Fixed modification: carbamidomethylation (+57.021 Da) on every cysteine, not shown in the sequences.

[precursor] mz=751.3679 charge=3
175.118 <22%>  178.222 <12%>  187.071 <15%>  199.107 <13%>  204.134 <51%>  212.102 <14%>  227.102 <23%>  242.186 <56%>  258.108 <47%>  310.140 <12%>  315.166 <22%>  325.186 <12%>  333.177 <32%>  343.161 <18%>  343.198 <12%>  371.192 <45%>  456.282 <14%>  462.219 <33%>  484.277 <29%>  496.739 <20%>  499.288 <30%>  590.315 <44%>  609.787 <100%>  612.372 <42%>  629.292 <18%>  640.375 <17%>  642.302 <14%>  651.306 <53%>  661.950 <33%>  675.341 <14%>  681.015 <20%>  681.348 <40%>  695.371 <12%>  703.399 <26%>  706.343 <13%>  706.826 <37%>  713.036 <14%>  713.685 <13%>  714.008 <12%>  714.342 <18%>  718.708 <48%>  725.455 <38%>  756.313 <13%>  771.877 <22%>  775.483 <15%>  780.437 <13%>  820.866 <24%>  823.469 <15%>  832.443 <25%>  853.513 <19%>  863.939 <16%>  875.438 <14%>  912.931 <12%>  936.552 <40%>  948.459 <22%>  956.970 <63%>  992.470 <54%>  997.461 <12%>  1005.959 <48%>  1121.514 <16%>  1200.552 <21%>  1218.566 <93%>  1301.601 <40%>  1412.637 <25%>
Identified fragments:
| m/z | ion |
|---|---|
| 204.134 | y2 +GK |
| 333.177 | y3 +E |
| 462.219 | y4 +E |
| 590.315 | y5 +K |
| 703.399 | y6 +I |
| 832.443 | y7 +E |
| 992.470 | y8 +C |
| 496.739 | y8(2+) |
| 1121.514 | y9 +E |
| 1218.566 | y10 +P |
| 609.787 | y10(2+) |
| 820.866 | y13(2+) +LQT(ph) |
| 912.931 | y15(2+) +AL |
| 1005.959 | y17(2+) +GE |
| 242.186 | b2 +LK |
| 499.288 | b5 +GEA |
| 612.372 | b6 +L |
| 725.455 | b7 +L |
| 853.513 | b8 +Q |
| 315.166 | y3-18 |
| 343.198 | y6-18(2+) |
| 1200.552 | y10-18 |
| 1301.601 | y11-98 |
| 651.306 | y11-98(2+) |
| 771.877 | y13-98(2+) |
| 863.939 | y15-98(2+) |
| 956.970 | y17-98(2+) |
| 936.552 | b9-98 |
| 718.708 | p-98(3+) |
| 187.071 | GE internal |
| 199.107 | PE-28 internal |
| 227.102 | PE internal |
| 258.108 | GEA internal |
| 371.192 | GEAL internal |
Rank 1: LKGEALLQT(ph)PECEIKEEGK, 0.99
Mods: phosphorylation on T9
Molecular formula: C93H159N24O36PS
Explained intensity: 70%
Observed mass: 2251.082 Da
Order not shown by the fragments: L1-K2, G3-E4, G18-K19

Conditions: Sample source (organism): Mus musculus.